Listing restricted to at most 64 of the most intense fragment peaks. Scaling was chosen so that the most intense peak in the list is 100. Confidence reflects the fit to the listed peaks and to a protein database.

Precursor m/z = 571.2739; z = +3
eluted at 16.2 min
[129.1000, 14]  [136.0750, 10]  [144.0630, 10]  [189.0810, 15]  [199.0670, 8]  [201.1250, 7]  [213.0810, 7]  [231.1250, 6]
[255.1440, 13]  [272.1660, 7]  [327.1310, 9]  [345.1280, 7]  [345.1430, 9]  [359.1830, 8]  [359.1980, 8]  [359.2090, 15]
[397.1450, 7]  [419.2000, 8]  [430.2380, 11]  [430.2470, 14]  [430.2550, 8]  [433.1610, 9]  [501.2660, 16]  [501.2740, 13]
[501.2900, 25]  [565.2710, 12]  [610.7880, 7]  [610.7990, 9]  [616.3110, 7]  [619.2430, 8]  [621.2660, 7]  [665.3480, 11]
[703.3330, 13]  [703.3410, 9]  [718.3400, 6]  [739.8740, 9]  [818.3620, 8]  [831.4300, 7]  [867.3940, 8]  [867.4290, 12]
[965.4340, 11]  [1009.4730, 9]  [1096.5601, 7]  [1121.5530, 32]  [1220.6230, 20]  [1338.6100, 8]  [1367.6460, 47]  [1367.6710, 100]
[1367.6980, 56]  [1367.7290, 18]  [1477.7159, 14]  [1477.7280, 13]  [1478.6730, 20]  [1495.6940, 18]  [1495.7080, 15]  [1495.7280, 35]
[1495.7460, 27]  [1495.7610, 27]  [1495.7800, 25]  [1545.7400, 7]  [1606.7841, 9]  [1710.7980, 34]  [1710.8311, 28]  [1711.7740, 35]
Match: DTQFVRFDSDAASPR (99%)
Precursor error: +2.2 ppm
Intensity explained: 40%
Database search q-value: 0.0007
Fragment assignments:
1367.67: y12
1495.73: y13
1121.55: y10
1220.62: y11
1478.67: y13-NH3
359.21: y3
189.08: a2
1477.72: y13-H2O
501.27: y5
255.14: y2-NH3
703.33: y7
565.27: precursor-H2O^3
965.43: y9
430.24: y4
739.87: y13-NH3^2
327.13: b3-H2O
1009.47: b8
345.14: b3
610.80: y11^2
818.36: y8
199.07: b2-H2O
419.20: internal-RFD
272.17: y2
616.31: y6

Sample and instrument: Species sampled: Homo sapiens. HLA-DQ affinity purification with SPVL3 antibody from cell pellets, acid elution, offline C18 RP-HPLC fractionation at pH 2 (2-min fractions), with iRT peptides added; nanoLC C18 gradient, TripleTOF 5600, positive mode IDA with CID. Digestion enzyme: none used. Recorded on TripleTOF 5600.